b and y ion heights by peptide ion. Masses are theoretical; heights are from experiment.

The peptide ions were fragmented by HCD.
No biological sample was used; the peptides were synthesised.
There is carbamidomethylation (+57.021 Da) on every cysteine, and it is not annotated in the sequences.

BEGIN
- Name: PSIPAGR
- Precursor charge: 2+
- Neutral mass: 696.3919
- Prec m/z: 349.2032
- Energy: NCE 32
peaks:
175.119   238 <y1+>;
185.092   614 <b2+>;
200.619   59 <y4++>;
232.140   47 <y2+>;
257.161   19 <y5++>;
298.176   91 <b3+>;
303.178   52 <y3+>;
395.229   7 <b4+>;
400.230   999 <y4+>;
466.266   8 <b5+>;
513.314   139 <y5+>;
600.346   184 <y6+>
END

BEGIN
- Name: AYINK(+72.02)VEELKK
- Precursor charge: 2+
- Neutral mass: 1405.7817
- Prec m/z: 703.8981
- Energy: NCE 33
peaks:
147.113   301 <y1+>;
235.108   756 <b2+>;
275.208   188 <y2+>;
348.192   93 <b3+>;
381.213   14 <b6++>;
388.292   138 <y3+>;
462.235   43 <b4+>;
473.284   34 <y7++>;
517.334   152 <y4+>;
530.306   175 <y8++>;
586.848   196 <y9++>;
646.377   287 <y5+>;
662.351   107 <b5+>;
668.380   72 <y10++>;
745.445   486 <y6+>;
761.419   32 <b6+>;
890.462   20 <b7+>;
945.562   410 <y7+>;
1019.504   24 <b8+>;
1059.604   999 <y8+>;
1132.589   17 <b9+>;
1172.688   496 <y9+>;
1260.683   19 <b10+>
END

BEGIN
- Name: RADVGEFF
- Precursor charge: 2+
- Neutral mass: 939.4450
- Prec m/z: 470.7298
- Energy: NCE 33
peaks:
166.086   539 <y1+>;
228.146   32 <b2+>;
313.155   123 <y2+>;
343.172   210 <b3+>;
442.241   90 <b4+>;
499.262   194 <b5+>;
628.305   999 <b6+>;
775.373   190 <b7+>
END

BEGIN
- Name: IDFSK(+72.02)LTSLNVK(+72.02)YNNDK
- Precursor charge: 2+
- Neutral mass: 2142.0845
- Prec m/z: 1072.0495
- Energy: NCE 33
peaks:
147.113   95 <y1+>;
229.118   297 <b2+>;
262.140   118 <y2+>;
376.183   338 <y3+>;
376.187   338 <b3+>;
463.219   117 <b4+>;
490.226   566 <y4+>;
653.289   999 <y5+>;
663.335   214 <b5+>;
776.419   87 <b6+>;
853.405   878 <y6+>;
952.473   273 <y7+>;
1066.516   486 <y8+>;
1179.600   297 <y9+>;
1266.632   600 <y10+>;
1290.694   91 <b11+>;
1367.680   924 <y11+>;
1480.764   397 <y12+>;
1767.912   55 <y14+>;
1767.916   55 <b14+>
END

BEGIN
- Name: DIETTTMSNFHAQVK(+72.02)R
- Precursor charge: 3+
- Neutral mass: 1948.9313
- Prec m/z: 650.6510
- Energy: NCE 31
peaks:
175.119   728 <y1+>;
229.118   999 <b2+>;
358.161   187 <b3+>;
375.235   159 <y2+>;
405.733   109 <y6++>;
459.209   75 <b4+>;
474.303   163 <y3+>;
479.267   90 <y7++>;
536.288   201 <y8++>;
560.256   16 <b5+>;
579.804   430 <y9++>;
639.277   7 <b11++>;
645.325   373 <y10++>;
673.399   508 <y5+>;
695.848   348 <y11++>;
746.372   469 <y12++>;
796.896   420 <y13++>;
810.458   250 <y6+>;
861.417   311 <y14++>;
917.959   37 <y15++>;
957.526   260 <y7+>;
1071.569   166 <y8+>;
1140.488   5 <b10+>;
1158.601   213 <y9+>;
1289.642   71 <y10+>;
1348.584   19 <b12+>;
1390.690   24 <y11+>;
1491.737   28 <y12+>
END

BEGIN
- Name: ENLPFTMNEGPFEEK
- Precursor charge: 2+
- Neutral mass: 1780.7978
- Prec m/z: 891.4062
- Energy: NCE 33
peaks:
147.113   114 <y1+>;
244.093   999 <b2+>;
276.155   104 <y2+>;
357.177   102 <b3+>;
405.198   77 <y3+>;
552.266   33 <y4+>;
591.261   39 <y10++>;
649.319   210 <y5+>;
706.341   479 <y6+>;
713.321   159 <y12++>;
835.383   138 <y7+>;
949.426   243 <y8+>;
1080.467   260 <y9+>;
1181.514   382 <y10+>;
1328.583   198 <y11+>;
1425.635   520 <y12+>;
1538.720   32 <y13+>
END